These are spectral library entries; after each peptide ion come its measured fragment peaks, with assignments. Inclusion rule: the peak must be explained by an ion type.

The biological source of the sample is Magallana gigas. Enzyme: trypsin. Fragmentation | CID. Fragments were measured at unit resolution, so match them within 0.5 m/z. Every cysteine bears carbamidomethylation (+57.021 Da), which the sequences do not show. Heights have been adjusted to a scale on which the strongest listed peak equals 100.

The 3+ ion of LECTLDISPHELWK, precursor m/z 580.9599
(215.17, 5)[a2]  (243.14, 9)[b2]  (403.27, 4)[b3]  (448.95, 7)[y7^2+]
(505.44, 18)[y8^2+]  (619.54, 5)[y10^2+]  (670.02, 19)[y11^2+]  (732.31, 8)[b6]
(750.09, 100)[y12^2+]  (809.42, 5)[y6]  (814.56, 9)[y13^2+]  (896.43, 4)[y7]
Estimated probability: 0.99